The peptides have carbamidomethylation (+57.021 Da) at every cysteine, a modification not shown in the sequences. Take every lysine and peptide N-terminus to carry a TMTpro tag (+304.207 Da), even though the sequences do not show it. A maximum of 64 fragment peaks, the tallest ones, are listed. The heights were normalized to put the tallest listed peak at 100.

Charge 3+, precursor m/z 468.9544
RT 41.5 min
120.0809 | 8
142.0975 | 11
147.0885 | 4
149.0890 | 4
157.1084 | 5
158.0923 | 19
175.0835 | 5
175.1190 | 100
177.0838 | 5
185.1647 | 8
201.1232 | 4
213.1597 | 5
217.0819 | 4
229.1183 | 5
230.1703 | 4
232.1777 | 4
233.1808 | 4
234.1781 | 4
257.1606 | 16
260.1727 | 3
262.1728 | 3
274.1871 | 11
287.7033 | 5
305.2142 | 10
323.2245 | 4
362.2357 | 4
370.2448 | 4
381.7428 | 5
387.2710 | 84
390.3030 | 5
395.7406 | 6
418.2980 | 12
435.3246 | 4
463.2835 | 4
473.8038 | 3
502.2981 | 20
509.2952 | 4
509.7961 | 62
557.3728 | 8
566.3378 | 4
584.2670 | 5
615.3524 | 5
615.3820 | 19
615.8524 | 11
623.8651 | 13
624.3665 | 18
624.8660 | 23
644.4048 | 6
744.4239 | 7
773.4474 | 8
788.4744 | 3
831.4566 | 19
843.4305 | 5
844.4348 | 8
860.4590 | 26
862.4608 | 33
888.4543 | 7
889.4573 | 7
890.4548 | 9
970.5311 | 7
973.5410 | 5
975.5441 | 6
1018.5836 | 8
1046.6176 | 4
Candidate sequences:
1. LRSELDIVR (0.99)
Formula: C55[13C]7H110N16[15N]2O18; Explained intensity: 63%; Bond coverage: 8 of 8; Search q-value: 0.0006
Identified fragments: y1 = 175.12 | y2 = 274.19 | y3 = 387.27 | y4 = 502.30 | y5 = 615.38 | y6 = 744.42 | y7 = 831.46 | b1 = 418.30 | b2++ = 287.70 | b4++ = 395.74 | b6 = 1018.58 | b6++ = 509.80 | b7++ = 566.34 | y1-H2O = 157.11 | y1-NH3 = 158.09 | y2-NH3 = 257.16 | y3-NH3 = 370.24 | y8-NH3 = 970.53 | b2-NH3 = 557.37 | b3-NH3 = 644.40 | b4-NH3 = 773.45 | a1 = 390.30 | prec-NH3+++ = 463.28 | internal IV-CO = 185.16 | internal LD-CO = 201.12 | internal IV = 213.16 | internal SE = 217.08 | internal LD = 229.12 | cleaved tag = 305.21

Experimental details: Taxonomy: Rattus norvegicus. The sample: material: whole brain. The protease used was trypsin. Fragmentation by HCD; spectra measured on Orbitrap Fusion.